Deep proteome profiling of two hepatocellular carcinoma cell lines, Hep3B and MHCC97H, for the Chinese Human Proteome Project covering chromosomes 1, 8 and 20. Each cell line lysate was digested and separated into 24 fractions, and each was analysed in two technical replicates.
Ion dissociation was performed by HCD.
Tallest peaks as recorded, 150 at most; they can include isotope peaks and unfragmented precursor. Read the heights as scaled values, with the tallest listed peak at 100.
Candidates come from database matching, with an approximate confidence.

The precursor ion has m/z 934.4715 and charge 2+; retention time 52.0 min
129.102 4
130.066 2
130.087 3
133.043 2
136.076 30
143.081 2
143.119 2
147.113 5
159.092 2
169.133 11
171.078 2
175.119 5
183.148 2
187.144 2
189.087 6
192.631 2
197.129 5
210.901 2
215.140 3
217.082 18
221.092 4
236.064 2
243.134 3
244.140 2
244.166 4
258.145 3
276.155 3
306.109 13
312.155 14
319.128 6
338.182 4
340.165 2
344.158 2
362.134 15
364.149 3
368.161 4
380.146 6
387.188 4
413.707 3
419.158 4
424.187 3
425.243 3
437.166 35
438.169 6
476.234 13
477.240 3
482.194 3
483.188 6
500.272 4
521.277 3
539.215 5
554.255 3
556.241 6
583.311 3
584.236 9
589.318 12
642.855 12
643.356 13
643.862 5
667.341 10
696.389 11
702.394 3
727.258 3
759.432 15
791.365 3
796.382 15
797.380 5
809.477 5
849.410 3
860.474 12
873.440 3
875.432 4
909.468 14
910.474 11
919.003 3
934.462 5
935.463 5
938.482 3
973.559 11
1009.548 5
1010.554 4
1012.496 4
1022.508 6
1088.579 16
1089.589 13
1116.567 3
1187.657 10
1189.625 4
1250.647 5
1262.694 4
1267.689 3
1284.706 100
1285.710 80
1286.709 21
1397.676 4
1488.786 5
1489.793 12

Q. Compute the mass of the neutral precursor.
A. 1866.928 Da = 2 × (m/z − 1.00728).

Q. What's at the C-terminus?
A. Lysine, symbol K.

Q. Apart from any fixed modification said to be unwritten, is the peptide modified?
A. No, nothing to report.

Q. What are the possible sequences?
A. DTYGFPVDLTGLIAEEK
Probability correct: 0.99

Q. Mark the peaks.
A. y1-H2O = 129.10, y1-NH3 = 130.09, imm Y = 136.08, y1 = 147.11, PV-CO internal = 169.13, LT-CO internal = 187.14, a2 = 189.09, PV internal = 197.13, LT internal = 215.14, b2 = 217.08, YG internal = 221.09, y2-H2O = 258.15, y2 = 276.16, PVD internal = 312.16, b3-H2O = 362.13, YGF internal = 368.16, b3 = 380.15, y3-H2O = 387.19, b4-H2O = 419.16, PVDL internal = 425.24, b4 = 437.17, b4+i = 438.17, y4 = 476.23, y4+i = 477.24, a5 = 556.24, PVDLTG internal = 583.31, b5 = 584.24, y5 = 589.32, y12^2 = 642.86, y12^2+i = 643.36, y12^2+2i = 643.86, y6 = 702.39, y7 = 759.43, y8 = 860.47, y9 = 973.56, y10 = 1088.58, y10+i = 1089.59, y11 = 1187.66, y12-NH3 = 1267.69, y12 = 1284.71, y12+i = 1285.71, y12+2i = 1286.71, y14 = 1488.79

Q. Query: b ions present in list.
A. b2, b3, b4 and b5.

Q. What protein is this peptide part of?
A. Alanine--tRNA ligase, cytoplasmic (AARS1, P49588), residues 416 to 432.

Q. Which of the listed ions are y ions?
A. y1, y2, y4, y5, y6, y7, y8, y9, y10, y11, y12 and y14.

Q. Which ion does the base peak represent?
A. The peak at m/z 1284.706 is y12: the last 12 residues (PVDLTGLIAEEK), charge 1+.